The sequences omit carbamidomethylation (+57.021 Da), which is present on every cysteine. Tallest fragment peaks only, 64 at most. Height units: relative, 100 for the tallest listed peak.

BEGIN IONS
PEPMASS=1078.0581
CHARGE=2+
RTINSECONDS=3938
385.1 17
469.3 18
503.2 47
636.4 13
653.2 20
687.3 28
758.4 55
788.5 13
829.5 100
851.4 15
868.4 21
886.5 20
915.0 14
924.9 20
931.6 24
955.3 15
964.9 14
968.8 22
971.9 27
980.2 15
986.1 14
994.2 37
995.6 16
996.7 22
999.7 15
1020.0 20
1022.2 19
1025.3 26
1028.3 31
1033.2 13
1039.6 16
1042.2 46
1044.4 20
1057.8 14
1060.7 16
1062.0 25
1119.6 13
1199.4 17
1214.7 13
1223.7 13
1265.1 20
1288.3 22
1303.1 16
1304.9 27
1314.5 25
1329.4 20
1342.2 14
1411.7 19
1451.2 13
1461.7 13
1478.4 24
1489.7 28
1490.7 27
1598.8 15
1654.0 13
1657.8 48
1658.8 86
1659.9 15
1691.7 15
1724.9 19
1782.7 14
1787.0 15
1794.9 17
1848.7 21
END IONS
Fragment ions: nothing assigned
Possible identities: unidentified
Observed mass: 2154.102 Da

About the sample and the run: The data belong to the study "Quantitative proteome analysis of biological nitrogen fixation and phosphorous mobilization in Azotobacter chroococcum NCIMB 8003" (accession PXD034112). Experimental condition: organism: Azotobacter chroococcum; strain: NCIMB 8003; material: cells. Proteolysis was carried out with trypsin. Instrument and fragmentation method: Orbitrap Fusion, CID. Fragment m/z values are accurate only to about 0.5.